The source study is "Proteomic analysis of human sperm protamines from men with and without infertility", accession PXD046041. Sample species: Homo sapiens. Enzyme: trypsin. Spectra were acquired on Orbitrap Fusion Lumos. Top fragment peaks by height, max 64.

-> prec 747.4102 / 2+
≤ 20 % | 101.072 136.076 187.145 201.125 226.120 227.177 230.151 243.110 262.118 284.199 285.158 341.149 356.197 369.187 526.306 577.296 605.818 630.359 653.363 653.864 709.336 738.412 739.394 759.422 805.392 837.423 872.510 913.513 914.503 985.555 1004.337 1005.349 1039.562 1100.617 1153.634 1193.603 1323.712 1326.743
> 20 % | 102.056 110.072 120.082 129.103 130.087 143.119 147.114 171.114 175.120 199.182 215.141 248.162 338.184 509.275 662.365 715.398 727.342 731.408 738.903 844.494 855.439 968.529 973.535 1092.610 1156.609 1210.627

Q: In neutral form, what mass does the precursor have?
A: 1492.806 Da, calculated as (m/z − 1.00728) × 2.

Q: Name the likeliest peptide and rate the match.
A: GILGNAIKW[Dioxidation]NFTK (strong)

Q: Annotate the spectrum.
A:
Imm-F 120.082
y1-H2O+ 129.103
y1-NH3+ 130.087
a2+ 143.119
y1+ 147.114
b2+ 171.114
int. IL-CO 199.182
int. IL 227.177
y2-H2O+ 230.151
int. GNA 243.110
y2+ 248.162
int. NF 262.118
b3+ 284.199
int. LGN 285.158
int. LGNA 356.197
y4+ 509.275
b6+ 526.306
y10++ 605.818
y11-H2O++ 653.363
y11-H2O++ isotope 653.864
y11++ 662.365
y5-H2O+ 709.336
y5+ 727.342
parent-H2O++ 738.412
parent-NH3++ 738.903
y6-H2O+ 837.423
y6+ 855.439
y7+ 968.529
b9+ 985.555
y8+ 1039.562
y10-NH3+ 1193.603
y10+ 1210.627
y11+ 1323.712